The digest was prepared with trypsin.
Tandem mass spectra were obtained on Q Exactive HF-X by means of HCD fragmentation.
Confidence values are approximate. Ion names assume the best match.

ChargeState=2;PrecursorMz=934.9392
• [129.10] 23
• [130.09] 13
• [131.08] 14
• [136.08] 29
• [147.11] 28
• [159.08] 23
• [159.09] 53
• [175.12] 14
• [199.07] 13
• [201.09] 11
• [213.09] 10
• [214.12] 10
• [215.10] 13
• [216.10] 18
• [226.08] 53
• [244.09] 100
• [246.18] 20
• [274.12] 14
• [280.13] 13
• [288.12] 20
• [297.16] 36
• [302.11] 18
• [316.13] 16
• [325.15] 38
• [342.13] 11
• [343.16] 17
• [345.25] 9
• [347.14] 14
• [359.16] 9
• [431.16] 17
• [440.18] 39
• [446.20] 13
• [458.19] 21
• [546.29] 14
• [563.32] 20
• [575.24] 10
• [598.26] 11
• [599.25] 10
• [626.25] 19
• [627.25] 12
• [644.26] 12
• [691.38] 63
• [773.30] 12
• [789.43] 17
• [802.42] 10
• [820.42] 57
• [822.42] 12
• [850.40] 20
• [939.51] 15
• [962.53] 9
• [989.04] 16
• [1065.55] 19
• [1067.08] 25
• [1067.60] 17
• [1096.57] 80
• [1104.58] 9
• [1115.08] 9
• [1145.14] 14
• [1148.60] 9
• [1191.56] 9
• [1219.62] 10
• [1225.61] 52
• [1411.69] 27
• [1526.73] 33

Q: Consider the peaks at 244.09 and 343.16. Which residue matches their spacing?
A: Gap: 99.07 | Match: valine (V) | Residue mass: 99.07

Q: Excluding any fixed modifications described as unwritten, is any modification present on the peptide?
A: Yes; dioxidation on W12.

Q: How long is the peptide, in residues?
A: The peptide has 15 residues.

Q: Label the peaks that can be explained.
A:
147.11  y1
246.18  y2
345.25  y3
563.32  y4
691.38  y6
820.42  y7
1096.57  y9
1225.61  y10
1411.69  y11
1526.73  y12
244.09  b2
343.16  b3
458.19  b4
773.30  b6
129.10  y1-H2O
130.09  y1-NH3
546.29  y4-NH3
802.42  y7-H2O
226.08  b2-H2O
325.15  b3-H2O
440.18  b4-H2O
626.25  b5-H2O
627.25  b5-NH3
216.10  a2
214.12  internal-NV
215.10  internal-VD
274.12  internal-DW-CO
302.11  internal-DW
316.13  internal-WE
347.14  internal-GAW[Dioxidation]
431.16  internal-DWE
446.20  internal-GAW[Dioxidation]V
136.08  imm. Y
159.09  imm. W

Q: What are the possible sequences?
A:
1. ENVDWEYLEGAW[Dioxidation]VVK [90%]

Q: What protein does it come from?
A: Adhesin domain-containing protein (Esi_0024_0144, D8LJ91), residues 256 to 270.

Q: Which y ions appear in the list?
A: y1, y2, y3, y4, y6, y7, y9, y10, y11 and y12.

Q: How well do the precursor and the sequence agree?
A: Against the calculated m/z of 934.9387, the error is +0.5 ppm.

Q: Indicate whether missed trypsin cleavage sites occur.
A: No, none.